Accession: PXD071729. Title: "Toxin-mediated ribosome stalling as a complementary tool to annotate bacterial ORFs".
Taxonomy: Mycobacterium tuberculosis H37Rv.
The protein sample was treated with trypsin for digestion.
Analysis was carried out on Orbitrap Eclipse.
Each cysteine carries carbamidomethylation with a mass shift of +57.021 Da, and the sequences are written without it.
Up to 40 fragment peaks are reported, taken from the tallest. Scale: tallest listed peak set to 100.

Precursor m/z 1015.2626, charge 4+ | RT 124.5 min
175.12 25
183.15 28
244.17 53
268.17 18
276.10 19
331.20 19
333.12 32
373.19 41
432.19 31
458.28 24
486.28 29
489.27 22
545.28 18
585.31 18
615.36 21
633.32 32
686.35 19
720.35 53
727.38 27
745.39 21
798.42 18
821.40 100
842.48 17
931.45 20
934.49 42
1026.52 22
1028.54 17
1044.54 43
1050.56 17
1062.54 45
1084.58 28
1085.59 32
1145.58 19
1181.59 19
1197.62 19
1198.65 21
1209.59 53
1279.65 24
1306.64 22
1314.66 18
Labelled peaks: 244.17 = y2 +PK; 331.20 = y3 +S; 489.27 = y5 +TG; 633.32 = y7 +GS; 720.35 = y8 +S; 821.40 = y9 +T; 934.49 = y10 +L; 1062.54 = y11 +Q; 1209.59 = y12 +M[+15.9949]; 1314.66 = y26^2+; 333.12 = b3 +GM[+15.9949]Q; 432.19 = b4 +V; 545.28 = b5 +L; 745.39 = b7 +TV; 931.45 = b9 +AD; 1044.54 = b10 +L; 1145.58 = y12-64; 727.38 = b7-18; 798.42 = b8-18; 268.17 = internal PIG; 276.10 = internal M[+15.9949]Q
Proposed sequence: GM[+15.9949]QVLTVADLLASDPIGPIEVGEDDLALM[+15.9949]QLTSGSTGSPK - very likely
Modified residues: oxidation on M2 and oxidation on M29
Elemental formula: C173H289N43O64S2
Error: +2.2 ppm
Cleavages seen: 16 of 39
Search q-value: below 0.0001
Protein match: Putative ligase Rv1013 (pks16, O05598)
Neutral mass: 4057.021 Da
Order not shown by the fragments: G1-Q3, T6-V7, A8-D9, L11-D14, P15-L28, G34-S35, T36-G37, P39-K40
Probable co-eluting peptide: MGLAIPGTNWIGQAAEAYLNQNIAQQLR, 3+, precursor 1014.52. Ions: 175.12 = y1; 373.19 = b4; 486.28 = b5; 615.36 = y5; 842.48 = y7; 1084.58 = y9